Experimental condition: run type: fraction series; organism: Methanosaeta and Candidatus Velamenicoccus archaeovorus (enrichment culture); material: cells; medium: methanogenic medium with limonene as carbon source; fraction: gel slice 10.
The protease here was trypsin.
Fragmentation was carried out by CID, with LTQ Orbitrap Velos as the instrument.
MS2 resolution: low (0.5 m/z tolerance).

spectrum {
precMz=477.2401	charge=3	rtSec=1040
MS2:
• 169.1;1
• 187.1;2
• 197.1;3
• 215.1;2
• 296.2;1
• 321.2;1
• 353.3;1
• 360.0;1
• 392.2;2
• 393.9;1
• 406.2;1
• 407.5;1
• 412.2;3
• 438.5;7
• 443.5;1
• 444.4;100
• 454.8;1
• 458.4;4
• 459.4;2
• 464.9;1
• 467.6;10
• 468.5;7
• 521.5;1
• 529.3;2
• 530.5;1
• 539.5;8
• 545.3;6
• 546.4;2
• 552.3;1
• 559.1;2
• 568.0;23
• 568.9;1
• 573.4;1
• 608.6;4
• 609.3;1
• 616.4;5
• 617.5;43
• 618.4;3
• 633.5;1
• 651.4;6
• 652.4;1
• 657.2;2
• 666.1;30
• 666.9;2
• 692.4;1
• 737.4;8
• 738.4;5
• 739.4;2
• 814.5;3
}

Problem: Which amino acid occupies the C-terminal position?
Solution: K = lysine.

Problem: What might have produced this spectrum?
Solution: VPVGPSNYASHSSK 99%

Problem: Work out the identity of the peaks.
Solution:
197.1	b2+
444.4	y13+++
458.4	y4+
539.5	y10++
545.3	y5+
546.4	y5+ iso1
568.0	y11++
616.4	y6+
617.5	y12++
651.4	b7+
652.4	b7+ iso1
666.1	y13++
814.5	b8+

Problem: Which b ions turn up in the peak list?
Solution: b2, b7 and b8.

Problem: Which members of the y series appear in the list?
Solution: y4, y5, y6, y10, y11, y12 and y13.

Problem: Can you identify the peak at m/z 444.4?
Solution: mz=444.4; ion=y13+++; description=the last 13 residues (PVGPSNYASHSSK), charge 3+